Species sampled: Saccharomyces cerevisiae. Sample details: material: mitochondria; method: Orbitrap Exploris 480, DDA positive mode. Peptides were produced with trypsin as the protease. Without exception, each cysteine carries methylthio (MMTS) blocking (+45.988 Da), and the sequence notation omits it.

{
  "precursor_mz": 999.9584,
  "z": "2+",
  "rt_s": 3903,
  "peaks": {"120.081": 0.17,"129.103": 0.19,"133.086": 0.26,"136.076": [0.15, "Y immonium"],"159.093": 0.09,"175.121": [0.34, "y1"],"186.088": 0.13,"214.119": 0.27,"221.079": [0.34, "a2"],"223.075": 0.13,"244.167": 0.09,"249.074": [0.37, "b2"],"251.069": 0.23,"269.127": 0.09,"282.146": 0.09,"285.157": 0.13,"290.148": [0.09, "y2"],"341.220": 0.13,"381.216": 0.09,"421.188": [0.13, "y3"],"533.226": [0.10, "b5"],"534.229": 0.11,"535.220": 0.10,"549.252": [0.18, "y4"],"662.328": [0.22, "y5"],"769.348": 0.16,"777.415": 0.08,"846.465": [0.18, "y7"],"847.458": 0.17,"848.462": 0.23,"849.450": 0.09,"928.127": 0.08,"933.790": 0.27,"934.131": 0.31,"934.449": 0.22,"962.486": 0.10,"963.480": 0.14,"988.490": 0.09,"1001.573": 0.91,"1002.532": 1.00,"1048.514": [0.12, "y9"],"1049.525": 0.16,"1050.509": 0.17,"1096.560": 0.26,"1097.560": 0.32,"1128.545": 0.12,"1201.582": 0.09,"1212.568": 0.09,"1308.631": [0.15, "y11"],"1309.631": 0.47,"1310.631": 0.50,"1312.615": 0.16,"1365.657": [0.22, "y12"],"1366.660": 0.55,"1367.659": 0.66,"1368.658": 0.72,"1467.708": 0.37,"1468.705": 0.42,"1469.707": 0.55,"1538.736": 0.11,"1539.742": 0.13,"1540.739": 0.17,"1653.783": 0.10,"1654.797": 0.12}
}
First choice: CVVNATGPYSDAILQMDR
Probability correct: 0.99
Alternatives: none close
Modified residues: only the fixed ones; Elemental formula: C83H135N23O28S3; Precursor error: +0.7 ppm; Cleavages seen: 11 of 17; Protein: Glycerol-3-phosphate dehydrogenase, mitochondrial (GUT2, P32191); Location: 279-296; Species: Saccharomyces cerevisiae; Order not shown by the fragments: C1-V2, V3-A5, P8-Y9, S10-D11, A12-I13